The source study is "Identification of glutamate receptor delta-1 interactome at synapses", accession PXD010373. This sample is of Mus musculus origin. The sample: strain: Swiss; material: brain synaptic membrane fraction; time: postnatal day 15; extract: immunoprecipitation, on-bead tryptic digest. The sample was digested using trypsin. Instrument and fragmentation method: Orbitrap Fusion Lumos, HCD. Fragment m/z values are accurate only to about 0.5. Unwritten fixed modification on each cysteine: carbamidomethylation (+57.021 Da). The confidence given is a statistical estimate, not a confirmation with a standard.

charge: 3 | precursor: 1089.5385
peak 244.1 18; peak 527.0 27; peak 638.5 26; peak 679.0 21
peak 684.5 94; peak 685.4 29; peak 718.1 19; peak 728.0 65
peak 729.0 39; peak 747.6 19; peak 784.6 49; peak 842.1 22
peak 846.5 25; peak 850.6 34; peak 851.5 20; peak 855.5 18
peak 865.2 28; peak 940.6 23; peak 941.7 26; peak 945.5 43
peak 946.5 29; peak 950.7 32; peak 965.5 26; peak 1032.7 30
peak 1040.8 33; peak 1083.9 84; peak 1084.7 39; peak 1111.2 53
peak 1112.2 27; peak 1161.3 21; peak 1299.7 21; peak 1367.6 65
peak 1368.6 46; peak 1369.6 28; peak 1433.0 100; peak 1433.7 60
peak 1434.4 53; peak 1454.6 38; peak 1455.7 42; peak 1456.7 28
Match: TTGTRETVVSGPLGVEDISPSMSPDDKSFTR (0.99)
Molecular formula: C137H224N38O52S | Monoisotopic mass: 3265.5773 Da | Explained intensity: 52% | Backbone bonds with an ion: 13 of 30 | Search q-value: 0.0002 | Order not fixed by the main ion series: T1-V8, S10-P12, P20-M22, P24-D26, K27-R31
Peak labels:
peak 244.1 18 <unassigned>; peak 527.0 27 <y9 2+>; peak 638.5 26 <y5>; peak 679.0 21 <b14 2+>
peak 684.5 94 <y12 2+>; peak 685.4 29 <unassigned>; peak 718.1 19 <unassigned>; peak 728.0 65 <unassigned>
peak 729.0 39 <unassigned>; peak 747.6 19 <unassigned>; peak 784.6 49 <unassigned>; peak 842.1 22 <y15 2+>
peak 846.5 25 <b8>; peak 850.6 34 <b17 2+>; peak 851.5 20 <unassigned>; peak 855.5 18 <unassigned>
peak 865.2 28 <unassigned>; peak 940.6 23 <unassigned>; peak 941.7 26 <b19-H2O 2+>; peak 945.5 43 <b9>
peak 946.5 29 <b9 M+1>; peak 950.7 32 <b19 2+>; peak 965.5 26 <y8>; peak 1032.7 30 <unassigned>
peak 1040.8 33 <y19 2+>; peak 1083.9 84 <p-H2O 3+>; peak 1084.7 39 <unassigned>; peak 1111.2 53 <unassigned>
peak 1112.2 27 <unassigned>; peak 1161.3 21 <y22 2+>; peak 1299.7 21 <b13>; peak 1367.6 65 <y12>
peak 1368.6 46 <y12 M+1>; peak 1369.6 28 <unassigned>; peak 1433.0 100 <unassigned>; peak 1433.7 60 <unassigned>
peak 1434.4 53 <unassigned>; peak 1454.6 38 <y13>; peak 1455.7 42 <b15>; peak 1456.7 28 <b15 M+1>